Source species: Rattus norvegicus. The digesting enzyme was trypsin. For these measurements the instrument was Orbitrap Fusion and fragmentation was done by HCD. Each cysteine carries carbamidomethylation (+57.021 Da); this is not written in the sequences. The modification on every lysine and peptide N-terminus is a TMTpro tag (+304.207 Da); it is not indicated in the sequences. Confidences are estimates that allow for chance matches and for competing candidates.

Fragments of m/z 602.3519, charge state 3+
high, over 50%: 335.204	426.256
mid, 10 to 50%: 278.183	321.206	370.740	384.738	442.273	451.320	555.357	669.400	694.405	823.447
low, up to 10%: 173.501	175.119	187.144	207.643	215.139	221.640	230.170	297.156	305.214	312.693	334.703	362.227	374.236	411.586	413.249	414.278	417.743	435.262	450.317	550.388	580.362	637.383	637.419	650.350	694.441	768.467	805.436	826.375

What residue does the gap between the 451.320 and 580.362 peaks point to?
Between the peaks lies a gap of 129.042, matching glutamate (E), for which the residue mass is 129.043.

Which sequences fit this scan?
HINVTIEGGEK (confident, 99%)

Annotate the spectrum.
y1	451.320
y2	580.362
y3	637.383
y4	694.405
y5	823.447
b1	442.273
b1^2+	221.640
b2	555.357
b2^2+	278.183
b3	669.400
b3^2+	335.204
b4	768.467
b4^2+	384.738
b5^2+	435.262
y5-H2O	805.436
b5-H2O^2+	426.256
a1	414.278
internal-TI-CO	187.144
internal-TI	215.139
cleaved tag	305.214